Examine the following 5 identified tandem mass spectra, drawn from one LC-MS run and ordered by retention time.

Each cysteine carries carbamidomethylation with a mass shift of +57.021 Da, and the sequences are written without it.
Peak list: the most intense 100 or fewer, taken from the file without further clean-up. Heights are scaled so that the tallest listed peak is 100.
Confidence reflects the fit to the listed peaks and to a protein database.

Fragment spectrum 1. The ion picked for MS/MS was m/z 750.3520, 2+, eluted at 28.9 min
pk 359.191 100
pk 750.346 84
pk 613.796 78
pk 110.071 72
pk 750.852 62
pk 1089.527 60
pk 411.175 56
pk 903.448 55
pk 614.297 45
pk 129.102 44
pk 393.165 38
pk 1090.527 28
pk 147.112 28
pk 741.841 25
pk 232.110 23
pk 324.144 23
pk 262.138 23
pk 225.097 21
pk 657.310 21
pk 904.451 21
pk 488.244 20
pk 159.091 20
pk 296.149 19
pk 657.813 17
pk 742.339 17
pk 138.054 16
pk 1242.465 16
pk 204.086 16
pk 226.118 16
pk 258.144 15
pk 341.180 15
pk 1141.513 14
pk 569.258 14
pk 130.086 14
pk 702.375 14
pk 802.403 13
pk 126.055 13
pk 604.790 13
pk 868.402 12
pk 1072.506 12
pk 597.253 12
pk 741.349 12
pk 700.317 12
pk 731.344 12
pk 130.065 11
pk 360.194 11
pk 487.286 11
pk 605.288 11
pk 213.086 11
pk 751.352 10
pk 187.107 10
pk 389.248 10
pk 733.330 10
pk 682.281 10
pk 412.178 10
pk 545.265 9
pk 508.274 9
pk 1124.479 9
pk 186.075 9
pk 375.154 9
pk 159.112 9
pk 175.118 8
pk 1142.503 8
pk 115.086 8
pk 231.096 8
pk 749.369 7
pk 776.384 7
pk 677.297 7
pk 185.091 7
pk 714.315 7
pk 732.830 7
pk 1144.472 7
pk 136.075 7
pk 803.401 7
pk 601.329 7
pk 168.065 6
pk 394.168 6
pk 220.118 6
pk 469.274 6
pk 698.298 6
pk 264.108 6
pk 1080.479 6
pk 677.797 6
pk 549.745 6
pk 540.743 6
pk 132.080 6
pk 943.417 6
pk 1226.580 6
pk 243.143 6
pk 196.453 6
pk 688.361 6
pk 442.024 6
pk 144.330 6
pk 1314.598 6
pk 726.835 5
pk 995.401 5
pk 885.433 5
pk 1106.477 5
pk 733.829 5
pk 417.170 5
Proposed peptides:
- WSHWTNSNKPDK - 0.99
Monoisotopic mass: 1498.6953 Da | Intensity explained: 74% | Observed mass: 1498.689 Da | Residues whose order the peaks leave open: none
Interpreted peaks: 110.07 is Imm-H | 129.10 is y1-H2O+ | 130.09 is y1-NH3+ | 147.11 is y1+ | 159.09 is Imm-W | 185.09 is int(PD-CO) | 213.09 is int(PD) | 225.10 is int(SH) | 243.14 is int(NK) | 262.14 is y2+ | 296.15 is int(HW-CO) | 324.14 is int(HW) | 341.18 is y3-H2O+ | 359.19 is y3+ | 360.19 is y3+ isotope | 393.17 is b3-H2O+ | 394.17 is b3-H2O+ isotope | 411.18 is b3+ | 412.18 is b3+ isotope | 417.17 is int(TNSN) | 469.27 is y4-H2O+ | 487.29 is y4+ | 545.27 is y9++ | 569.26 is a4+ | 597.25 is b4+ | 601.33 is y5+ | 604.79 is y10-H2O++ | 605.29 is y10-H2O++ isotope | 613.80 is y10++ | 614.30 is y10++ isotope | 657.31 is y11++ | 657.81 is y11++ isotope | 677.30 is b11++ | 677.80 is b11++ isotope | 688.36 is y6+ | 698.30 is b5+ | 741.35 is p-H2O++ | 741.84 is p-NH3++ | 742.34 is p-NH3++ isotope | 750.35 is p++ | 750.85 is p++ isotope | 751.35 is p++ 2nd isotope | 802.40 is y7+ | 803.40 is y7+ isotope | 885.43 is y8-H2O+ | 903.45 is y8+ | 904.45 is y8+ isotope | 995.40 is b8-H2O+ | 1072.51 is y9-NH3+ | 1089.53 is y9+ | 1090.53 is y9+ isotope | 1124.48 is b9-NH3+ | 1141.51 is b9+ | 1226.58 is y10+

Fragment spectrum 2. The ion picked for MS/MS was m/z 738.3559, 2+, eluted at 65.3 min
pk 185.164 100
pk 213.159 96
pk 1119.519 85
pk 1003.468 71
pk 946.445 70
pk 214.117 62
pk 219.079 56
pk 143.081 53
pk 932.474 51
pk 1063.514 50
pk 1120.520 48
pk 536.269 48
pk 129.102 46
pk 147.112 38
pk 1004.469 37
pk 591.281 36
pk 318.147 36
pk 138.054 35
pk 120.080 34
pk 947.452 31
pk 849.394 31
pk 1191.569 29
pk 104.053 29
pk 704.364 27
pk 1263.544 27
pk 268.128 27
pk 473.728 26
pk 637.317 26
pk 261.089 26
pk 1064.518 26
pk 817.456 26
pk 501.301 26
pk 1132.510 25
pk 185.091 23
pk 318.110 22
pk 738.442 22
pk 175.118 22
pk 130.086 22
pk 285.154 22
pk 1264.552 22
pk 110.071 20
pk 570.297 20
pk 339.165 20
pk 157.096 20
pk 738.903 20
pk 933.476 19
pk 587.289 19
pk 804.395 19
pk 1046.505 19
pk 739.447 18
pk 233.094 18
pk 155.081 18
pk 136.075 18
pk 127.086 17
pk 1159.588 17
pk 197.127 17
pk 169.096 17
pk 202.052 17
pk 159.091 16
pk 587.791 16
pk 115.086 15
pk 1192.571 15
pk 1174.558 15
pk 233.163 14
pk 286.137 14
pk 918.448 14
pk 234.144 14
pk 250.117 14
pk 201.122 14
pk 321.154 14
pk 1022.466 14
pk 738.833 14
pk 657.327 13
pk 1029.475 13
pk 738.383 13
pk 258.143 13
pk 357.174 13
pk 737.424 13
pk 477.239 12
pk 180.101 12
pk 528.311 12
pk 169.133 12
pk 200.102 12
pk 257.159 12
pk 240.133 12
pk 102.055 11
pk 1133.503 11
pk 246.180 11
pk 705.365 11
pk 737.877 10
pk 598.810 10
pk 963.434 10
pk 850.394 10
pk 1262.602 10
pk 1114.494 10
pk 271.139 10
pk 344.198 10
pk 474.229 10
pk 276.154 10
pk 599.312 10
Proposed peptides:
- SPTAPSMFSPPSNR - 0.90
Monoisotopic mass: 1474.6875 Da | Intensity explained: 17% | Observed mass: 1474.697 Da | Residues whose order the peaks leave open: S1-P2, S6-M7, P10-N13
Interpreted peaks: 104.05 is Imm-M | 120.08 is Imm-F | 157.10 is a2+ | 175.12 is y1+ | 185.09 is b2+ | 258.14 is a3+ | 268.13 is b3-H2O+ | 286.14 is b3+ | 339.17 is b4-H2O+ | 357.17 is b4+ | 570.30 is y5+ | 657.33 is y6+ | 804.40 is y7+ | 1022.47 is y9+ | 1119.52 is y10+ | 1120.52 is y10+ isotope
Another precursor seems to contribute: IVMEGPPDTPYEK (2+, m/z 738.36): 147.11 is y1+ | 213.16 is b2+ | 276.15 is y2+ | 344.20 is b3+ | 536.27 is y4+ | 637.32 is y5+ | 849.39 is y7+ | 946.45 is y8+ | 1003.47 is y9+ | 1132.51 is y10+ | 1263.54 is y11+

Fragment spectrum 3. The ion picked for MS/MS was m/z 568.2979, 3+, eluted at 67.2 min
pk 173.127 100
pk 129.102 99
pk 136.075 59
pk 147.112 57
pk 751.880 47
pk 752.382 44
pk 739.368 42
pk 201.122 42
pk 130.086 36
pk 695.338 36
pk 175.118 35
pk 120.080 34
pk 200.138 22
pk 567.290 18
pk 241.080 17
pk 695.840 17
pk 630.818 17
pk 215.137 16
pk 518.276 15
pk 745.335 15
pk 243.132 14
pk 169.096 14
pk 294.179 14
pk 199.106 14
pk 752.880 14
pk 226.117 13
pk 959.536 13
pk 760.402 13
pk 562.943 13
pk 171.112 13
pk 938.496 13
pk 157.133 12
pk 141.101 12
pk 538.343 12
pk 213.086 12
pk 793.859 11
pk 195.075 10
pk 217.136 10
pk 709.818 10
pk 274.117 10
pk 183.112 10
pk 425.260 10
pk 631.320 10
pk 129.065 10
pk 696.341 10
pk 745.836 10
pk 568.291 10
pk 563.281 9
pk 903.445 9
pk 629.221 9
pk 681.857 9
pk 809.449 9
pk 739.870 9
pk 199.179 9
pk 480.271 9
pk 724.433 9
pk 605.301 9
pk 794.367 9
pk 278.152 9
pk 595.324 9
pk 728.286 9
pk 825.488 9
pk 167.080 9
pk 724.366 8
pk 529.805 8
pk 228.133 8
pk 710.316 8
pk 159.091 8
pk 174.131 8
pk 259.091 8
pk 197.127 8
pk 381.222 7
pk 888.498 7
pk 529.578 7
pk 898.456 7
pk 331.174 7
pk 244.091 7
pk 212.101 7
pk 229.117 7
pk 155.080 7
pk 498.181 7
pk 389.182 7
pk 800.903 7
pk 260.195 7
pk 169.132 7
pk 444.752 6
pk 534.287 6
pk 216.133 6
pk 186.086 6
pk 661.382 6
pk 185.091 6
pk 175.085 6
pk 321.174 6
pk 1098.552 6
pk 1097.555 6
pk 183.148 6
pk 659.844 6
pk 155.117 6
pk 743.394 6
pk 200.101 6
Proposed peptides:
- SLLEIQREEAQQMK - 0.99
Monoisotopic mass: 1701.8720 Da | Intensity explained: 39% | Observed mass: 1701.872 Da | Residues whose order the peaks leave open: S1-L2, I5-E9, A10-Q12
Interpreted peaks: 129.10 is y1-H2O+ | 130.09 is y1-NH3+ | 147.11 is y1+ | 173.13 is a2+ | 174.13 is a2+ isotope | 183.11 is b2-H2O+ | 201.12 is b2+ | 278.15 is y2+ | 389.18 is y3-NH3+ | 568.29 is p+++ | 605.30 is y5+ | 630.82 is y10++ | 631.32 is y10++ isotope | 695.34 is y11++ | 695.84 is y11++ isotope | 696.34 is y11++ 2nd isotope | 751.88 is y12++ | 752.38 is y12++ isotope | 752.88 is y12++ 2nd isotope

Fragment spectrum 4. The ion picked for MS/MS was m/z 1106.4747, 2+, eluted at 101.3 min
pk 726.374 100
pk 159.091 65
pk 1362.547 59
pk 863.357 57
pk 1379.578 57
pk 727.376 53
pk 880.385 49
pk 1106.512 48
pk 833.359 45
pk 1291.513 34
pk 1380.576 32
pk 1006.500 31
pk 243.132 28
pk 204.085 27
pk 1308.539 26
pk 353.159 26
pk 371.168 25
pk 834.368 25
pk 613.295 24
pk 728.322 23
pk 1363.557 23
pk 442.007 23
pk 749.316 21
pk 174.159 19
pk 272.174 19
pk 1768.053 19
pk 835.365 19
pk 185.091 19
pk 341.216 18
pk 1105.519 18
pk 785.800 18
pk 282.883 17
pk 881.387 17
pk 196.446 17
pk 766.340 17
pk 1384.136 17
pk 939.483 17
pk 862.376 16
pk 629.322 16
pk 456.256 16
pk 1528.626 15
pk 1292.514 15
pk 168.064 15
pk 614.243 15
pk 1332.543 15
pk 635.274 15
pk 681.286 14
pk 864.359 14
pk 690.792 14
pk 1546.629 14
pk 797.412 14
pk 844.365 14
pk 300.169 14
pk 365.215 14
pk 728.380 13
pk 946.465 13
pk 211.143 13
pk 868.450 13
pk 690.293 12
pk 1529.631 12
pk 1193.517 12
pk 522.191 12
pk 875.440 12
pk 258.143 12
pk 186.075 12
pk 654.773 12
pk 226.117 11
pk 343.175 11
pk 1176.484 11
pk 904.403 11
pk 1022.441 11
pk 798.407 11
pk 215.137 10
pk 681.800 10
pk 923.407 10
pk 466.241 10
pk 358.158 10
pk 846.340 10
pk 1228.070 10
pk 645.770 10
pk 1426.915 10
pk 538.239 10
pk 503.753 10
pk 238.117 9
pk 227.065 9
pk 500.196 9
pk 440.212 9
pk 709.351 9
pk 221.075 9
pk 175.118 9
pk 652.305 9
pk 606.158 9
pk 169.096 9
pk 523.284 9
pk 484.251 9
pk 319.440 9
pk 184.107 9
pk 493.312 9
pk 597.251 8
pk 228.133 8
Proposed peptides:
- QASDHLNNPSEDAPSWLEDS - 0.90
Monoisotopic mass: 2210.9352 Da | Intensity explained: 48% | Observed mass: 2210.935 Da | Residues whose order the peaks leave open: Q1-L6, P9-E11, P14-E18, D19-S20
Interpreted peaks: 159.09 is Imm-W | 221.08 is y2+ | 353.16 is int(PSW-H2O) | 358.16 is int(LED) | 371.17 is int(PSW) | 484.25 is int(PSWL) | 500.20 is int(PSEDA) | 522.19 is b5-NH3+ | 597.25 is b11++ | 613.30 is int(PSWLE) | 635.27 is b6-NH3+ | 645.77 is b12-H2O++ | 652.31 is b6+ | 654.77 is b12++ | 681.29 is b13-H2O++ | 690.29 is b13++ | 690.79 is b13++ isotope | 728.32 is int(PSWLED) | 749.32 is b7-NH3+ | 766.34 is b7+ | 833.36 is y7+ | 834.37 is y7+ isotope | 835.37 is y7+ 2nd isotope | 862.38 is b8-H2O+ | 863.36 is b8-NH3+ | 864.36 is b8-NH3+ isotope | 880.39 is b8+ | 881.39 is b8+ isotope | 904.40 is y8+ | 923.41 is b17-NH3++ | 1176.48 is b11-NH3+ | 1193.52 is b11+ | 1291.51 is b12-NH3+ | 1292.51 is b12-NH3+ isotope | 1308.54 is b12+ | 1332.54 is y12+ | 1362.55 is b13-NH3+ | 1363.56 is b13-NH3+ isotope | 1379.58 is b13+ | 1380.58 is b13+ isotope | 1546.63 is b15-NH3+

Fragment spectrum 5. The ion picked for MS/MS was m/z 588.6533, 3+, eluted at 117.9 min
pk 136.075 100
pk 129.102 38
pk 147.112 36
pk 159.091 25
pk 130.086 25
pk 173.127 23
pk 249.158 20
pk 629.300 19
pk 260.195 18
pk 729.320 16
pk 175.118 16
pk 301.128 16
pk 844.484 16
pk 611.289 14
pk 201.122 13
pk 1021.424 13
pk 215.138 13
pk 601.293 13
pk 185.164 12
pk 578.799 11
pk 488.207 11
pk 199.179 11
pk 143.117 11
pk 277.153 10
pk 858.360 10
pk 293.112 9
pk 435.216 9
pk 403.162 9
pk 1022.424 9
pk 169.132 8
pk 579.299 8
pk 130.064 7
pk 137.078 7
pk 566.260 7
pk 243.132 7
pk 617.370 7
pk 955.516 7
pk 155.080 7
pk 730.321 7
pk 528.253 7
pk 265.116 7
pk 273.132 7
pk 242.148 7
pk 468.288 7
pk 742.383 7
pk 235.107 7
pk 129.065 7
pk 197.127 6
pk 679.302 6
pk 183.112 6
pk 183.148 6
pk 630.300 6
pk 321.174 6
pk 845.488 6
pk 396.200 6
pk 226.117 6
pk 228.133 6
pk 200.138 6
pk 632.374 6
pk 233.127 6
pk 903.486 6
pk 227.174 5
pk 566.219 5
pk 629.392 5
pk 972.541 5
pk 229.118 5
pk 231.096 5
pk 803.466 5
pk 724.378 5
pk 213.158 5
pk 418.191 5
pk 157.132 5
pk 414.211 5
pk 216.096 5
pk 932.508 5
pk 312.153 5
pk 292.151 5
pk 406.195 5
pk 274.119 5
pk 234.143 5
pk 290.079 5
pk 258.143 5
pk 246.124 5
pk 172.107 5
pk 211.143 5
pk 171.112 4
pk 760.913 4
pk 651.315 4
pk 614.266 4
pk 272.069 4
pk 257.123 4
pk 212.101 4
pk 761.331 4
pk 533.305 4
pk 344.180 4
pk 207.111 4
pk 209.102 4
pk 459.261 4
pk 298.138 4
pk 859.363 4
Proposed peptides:
- YLECLLQSQQQLIK - 0.90
Monoisotopic mass: 1762.9288 Da | Intensity explained: 35% | Observed mass: 1762.938 Da | Residues whose order the peaks leave open: Y1-L2, S8-Q9, Q10-L12
Interpreted peaks: 129.10 is y1-H2O+ | 130.09 is y1-NH3+ | 136.08 is Imm-Y | 137.08 is Imm-Y isotope | 147.11 is y1+ | 249.16 is a2+ | 260.20 is y2+ | 277.15 is b2+ | 403.16 is int(LEC) | 406.20 is b3+ | 566.22 is b4+ | 629.39 is y5+ | 651.32 is a5+ | 679.30 is b5+ | 844.48 is y7+ | 845.49 is y7+ isotope | 955.52 is y8-NH3+ | 972.54 is y8+

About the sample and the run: Sample organism: Sparus aurata. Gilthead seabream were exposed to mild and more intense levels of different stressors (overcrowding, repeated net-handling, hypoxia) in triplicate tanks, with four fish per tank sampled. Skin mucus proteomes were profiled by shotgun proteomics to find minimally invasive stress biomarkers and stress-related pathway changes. The enzyme used for digestion was trypsin. The instrument in this experiment was Q Exactive.